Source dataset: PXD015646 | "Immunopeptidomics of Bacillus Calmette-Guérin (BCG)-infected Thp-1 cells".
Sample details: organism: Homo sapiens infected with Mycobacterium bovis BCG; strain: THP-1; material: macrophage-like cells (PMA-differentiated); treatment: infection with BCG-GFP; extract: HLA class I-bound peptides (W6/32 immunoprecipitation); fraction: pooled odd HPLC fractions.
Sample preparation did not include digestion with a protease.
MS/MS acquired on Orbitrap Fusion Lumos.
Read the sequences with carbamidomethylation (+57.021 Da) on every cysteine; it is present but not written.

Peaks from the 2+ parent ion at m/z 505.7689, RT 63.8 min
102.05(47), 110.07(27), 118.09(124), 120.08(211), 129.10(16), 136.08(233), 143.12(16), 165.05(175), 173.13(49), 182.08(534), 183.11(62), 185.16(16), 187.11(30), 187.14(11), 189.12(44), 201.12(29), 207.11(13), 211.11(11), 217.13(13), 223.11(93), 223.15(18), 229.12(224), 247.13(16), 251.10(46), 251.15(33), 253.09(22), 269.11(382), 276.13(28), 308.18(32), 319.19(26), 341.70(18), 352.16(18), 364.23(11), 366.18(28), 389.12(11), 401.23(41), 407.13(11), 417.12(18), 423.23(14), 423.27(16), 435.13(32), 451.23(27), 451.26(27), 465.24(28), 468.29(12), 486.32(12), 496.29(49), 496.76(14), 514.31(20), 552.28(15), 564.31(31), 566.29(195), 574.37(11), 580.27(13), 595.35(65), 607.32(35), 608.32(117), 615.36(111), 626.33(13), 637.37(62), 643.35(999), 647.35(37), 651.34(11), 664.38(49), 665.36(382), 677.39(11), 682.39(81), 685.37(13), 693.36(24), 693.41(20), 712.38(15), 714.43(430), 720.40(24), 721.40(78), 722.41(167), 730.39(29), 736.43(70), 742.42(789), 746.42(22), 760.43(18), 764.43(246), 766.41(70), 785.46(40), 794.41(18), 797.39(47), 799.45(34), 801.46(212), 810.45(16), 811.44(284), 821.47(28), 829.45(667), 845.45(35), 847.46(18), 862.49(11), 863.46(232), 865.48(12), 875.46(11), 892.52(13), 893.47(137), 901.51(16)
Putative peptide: FPRLEVSY
How sure: secure, 99%
Mods: none
Calculated mass: 1009.5233 Da
Precursor mass error: -0.0 ppm
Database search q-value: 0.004
Protein match: Protein phosphatase 1 regulatory subunit 15B (PPP1R15B, Q5SWA1)
Observed mass: 1009.523 Da
Fragment ions:
- 102.05: Imm-E
- 120.08: Imm-F
- 136.08: Imm-Y
- 182.08: y1
- 187.11: internal VS
- 201.12: internal EV-CO
- 211.11: internal EV-H2O
- 217.13: a2
- 229.12: internal EV
- 251.10: y2-H2O
- 269.11: y2
- 401.23: b3
- 423.23: y7-H2O++
- 486.32: a4
- 496.29: internal PRLE
- 496.76: precursor-H2O++
- 514.31: b4
- 595.35: internal PRLEV
- 615.36: a5
- 626.33: b5-NH3
- 643.35: b5
- 682.39: internal PRLEVS
- 714.43: a6
- 742.42: b6
- 766.41: y6
- 801.46: a7
- 811.44: b7-H2O
- 829.45: b7
- 845.45: y7-H2O
- 863.46: y7